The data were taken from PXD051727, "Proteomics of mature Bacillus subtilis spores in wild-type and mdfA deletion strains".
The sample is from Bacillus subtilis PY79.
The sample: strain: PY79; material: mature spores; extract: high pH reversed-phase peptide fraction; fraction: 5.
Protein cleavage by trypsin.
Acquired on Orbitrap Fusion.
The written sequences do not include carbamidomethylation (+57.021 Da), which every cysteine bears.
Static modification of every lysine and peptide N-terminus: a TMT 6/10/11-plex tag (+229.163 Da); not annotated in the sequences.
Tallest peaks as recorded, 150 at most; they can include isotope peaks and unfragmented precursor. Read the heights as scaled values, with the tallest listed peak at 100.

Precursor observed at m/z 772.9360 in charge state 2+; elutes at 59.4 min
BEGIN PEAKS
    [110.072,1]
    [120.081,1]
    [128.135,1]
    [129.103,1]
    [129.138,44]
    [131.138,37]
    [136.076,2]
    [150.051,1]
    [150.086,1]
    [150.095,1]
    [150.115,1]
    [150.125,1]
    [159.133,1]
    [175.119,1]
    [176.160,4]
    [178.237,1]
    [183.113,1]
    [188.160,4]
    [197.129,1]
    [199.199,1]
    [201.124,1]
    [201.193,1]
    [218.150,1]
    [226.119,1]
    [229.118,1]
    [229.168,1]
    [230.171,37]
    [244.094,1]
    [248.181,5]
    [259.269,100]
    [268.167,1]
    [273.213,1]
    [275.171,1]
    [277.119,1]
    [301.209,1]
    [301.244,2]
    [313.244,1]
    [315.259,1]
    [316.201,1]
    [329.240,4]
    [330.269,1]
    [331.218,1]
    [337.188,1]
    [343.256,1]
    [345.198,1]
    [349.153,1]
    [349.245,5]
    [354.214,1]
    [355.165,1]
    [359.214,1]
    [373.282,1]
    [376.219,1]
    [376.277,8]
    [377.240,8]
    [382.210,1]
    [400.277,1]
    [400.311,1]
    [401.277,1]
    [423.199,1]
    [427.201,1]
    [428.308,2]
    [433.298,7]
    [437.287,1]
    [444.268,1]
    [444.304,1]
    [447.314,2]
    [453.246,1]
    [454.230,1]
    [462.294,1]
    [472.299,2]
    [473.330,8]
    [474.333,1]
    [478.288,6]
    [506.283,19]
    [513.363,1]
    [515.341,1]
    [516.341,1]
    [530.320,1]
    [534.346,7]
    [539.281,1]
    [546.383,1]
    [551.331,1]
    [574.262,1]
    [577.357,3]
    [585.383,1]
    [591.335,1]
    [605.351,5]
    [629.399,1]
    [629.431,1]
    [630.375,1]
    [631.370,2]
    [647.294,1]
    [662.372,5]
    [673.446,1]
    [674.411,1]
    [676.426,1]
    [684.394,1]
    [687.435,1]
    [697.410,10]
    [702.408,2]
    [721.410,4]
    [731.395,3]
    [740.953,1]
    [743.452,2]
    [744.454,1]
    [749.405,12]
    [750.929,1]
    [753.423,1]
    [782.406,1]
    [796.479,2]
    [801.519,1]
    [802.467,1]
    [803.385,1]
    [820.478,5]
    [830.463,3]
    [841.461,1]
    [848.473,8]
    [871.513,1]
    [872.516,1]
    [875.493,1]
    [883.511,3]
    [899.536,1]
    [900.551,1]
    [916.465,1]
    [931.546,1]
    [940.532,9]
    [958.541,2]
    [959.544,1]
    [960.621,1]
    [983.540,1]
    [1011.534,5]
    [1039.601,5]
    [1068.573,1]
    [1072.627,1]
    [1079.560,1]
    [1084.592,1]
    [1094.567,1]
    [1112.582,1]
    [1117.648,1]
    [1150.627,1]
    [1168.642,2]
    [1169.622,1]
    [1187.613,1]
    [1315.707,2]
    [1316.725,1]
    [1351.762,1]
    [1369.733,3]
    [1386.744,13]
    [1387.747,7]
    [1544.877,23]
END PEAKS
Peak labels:
y1 376.277
y2 433.298
y3 534.346
y4 697.410
y5 796.479
y6 883.511
y7 940.532
y8 1039.601
y9 1168.642
b1 377.240
b2 506.283
b3 605.351
b4 662.372
b5 749.405
b6 848.473
b7 1011.534
b8 1112.582
y9-H2O 1150.627
b5-H2O 731.395
b6-H2O 830.463
b8-H2O 1094.567
a1 349.245
a2 478.288
a3 577.357
a5 721.410
a6 820.478
a7 983.540
a8 1084.592
prec 1544.877
immonium F 120.081
immonium Y 136.076
cleaved tag 230.171
tag reporter 128.135
tag reporter 129.138
tag reporter 131.138
Plausible peptides:
  FEVGSVYTGK - probable, 90%
Mods: only the fixed ones
Share of listed intensity explained: 56%
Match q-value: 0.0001
Protein: General stress protein 13 (yugI, P80870)
Protein positions: 5-14
Taxon: Bacillus subtilis
Order not shown by the fragments: none
Probably mixed in: VVSIDQSLPK [z=2] - b2 428.308, y2 473.330, b3 515.341, y4 673.446, b5 743.452, b6 871.513, b7 958.541